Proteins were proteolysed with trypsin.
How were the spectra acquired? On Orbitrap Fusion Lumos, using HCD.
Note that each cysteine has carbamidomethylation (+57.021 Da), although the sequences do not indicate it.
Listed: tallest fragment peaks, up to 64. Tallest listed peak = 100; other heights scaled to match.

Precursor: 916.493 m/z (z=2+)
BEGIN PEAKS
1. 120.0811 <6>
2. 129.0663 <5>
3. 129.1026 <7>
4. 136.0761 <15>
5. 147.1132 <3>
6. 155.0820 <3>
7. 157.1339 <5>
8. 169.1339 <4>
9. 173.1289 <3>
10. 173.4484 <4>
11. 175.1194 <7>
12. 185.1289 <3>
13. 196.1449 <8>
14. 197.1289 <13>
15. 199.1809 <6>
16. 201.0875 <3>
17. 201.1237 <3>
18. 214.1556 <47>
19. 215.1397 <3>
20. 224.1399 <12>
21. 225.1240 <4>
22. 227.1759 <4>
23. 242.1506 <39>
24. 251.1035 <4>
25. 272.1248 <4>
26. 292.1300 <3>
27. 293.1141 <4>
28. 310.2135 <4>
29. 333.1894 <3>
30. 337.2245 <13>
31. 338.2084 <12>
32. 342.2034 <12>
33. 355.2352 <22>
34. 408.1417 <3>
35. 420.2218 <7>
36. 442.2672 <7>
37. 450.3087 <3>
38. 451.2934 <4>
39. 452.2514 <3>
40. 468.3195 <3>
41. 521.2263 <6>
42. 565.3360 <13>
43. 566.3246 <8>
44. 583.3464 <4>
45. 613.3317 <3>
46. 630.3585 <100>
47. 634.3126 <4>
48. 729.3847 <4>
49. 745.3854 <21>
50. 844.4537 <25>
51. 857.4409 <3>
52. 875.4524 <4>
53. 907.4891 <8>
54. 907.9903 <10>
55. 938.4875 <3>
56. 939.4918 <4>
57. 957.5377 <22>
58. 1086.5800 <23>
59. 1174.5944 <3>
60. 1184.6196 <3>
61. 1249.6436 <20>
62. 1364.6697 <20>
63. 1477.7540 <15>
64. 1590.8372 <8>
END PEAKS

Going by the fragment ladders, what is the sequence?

From precursor m/z 916.493 and charge 2+, the neutral mass comes to 1830.971 Da.

y-ion series, C-terminus onward, starting at 19.018 (water plus a proton):
y1 175.1194: +156.1016 = R
y3 333.1894: +158.0700 = a gap that may be A + S, or G + T (this step gives no order)
y4 420.2218: +87.0324 = S
y6 630.3585: +210.1367 = a gap that may be L/I + P (this step gives no order)
y7 745.3854: +115.0269 = D
y8 844.4537: +99.0683 = V
y9 957.5377: +113.0840 = L/I
y10 1086.5800: +129.0423 = E
y11 1249.6436: +163.0636 = Y
y12 1364.6697: +115.0261 = D
y13 1477.7540: +113.0843 = L/I
y14 1590.8372: +113.0832 = L/I
Last y ion to MH+: 241.14 = a gap that may be L/I + Q (this step gives no order)

b series, read from the N-terminus, starting from a proton (1.007):
b2 242.1506: +241.1433 = a gap that may be L/I + Q (this step gives no order)
b3 355.2352: +113.0846 = L/I
b4 468.3195: +113.0843 = L/I
b5 583.3464: +115.0269 = D
b7 875.4524: +292.1060 = a gap that may be E + Y (this step gives no order)

Partial sequence: (241.1433 Da)LLDYELVD(210.1367 Da)S(158.0700 Da)R. L stands for leucine or isoleucine, which have the same mass.

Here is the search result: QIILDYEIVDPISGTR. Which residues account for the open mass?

QI accounts for the 241.1433 gap (calc. 241.143).
PI accounts for the 210.1367 gap (calc. 210.137).
GT accounts for the 158.0700 gap (calc. 158.069).
The whole peptide comes to 1830.973 Da, against 1830.971 measured.

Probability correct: 99%
Peak identities: 136.0761: imm(Y), 173.1289: internal IS-CO, 175.1194: y1, 199.1809: internal II-CO, 201.1237: internal IS, 214.1556: a2, 224.1399: b2-H2O, 225.1240: b2-NH3, 227.1759: internal II, 242.1506: b2, 293.1141: internal YE, 333.1894: y3, 337.2245: b3-H2O, 338.2084: b3-NH3, 342.2034: internal ILD, 355.2352: b3, 408.1417: internal DYE, 420.2218: y4, 450.3087: b4-H2O, 451.2934: b4-NH3, 468.3195: b4, 521.2263: internal LDYE, 565.3360: b5-H2O, 566.3246: b5-NH3, 583.3464: b5, 613.3317: y6-NH3, 630.3585: y6, 729.3847: b6-NH3, 745.3854: y7, 844.4537: y8, 857.4409: b7-H2O, 875.4524: b7, 907.4891: prec-H2O++, 907.9903: prec-NH3++, 957.5377: y9, 1086.5800: y10, 1184.6196: b10-H2O, 1249.6436: y11, 1364.6697: y12, 1477.7540: y13, 1590.8372: y14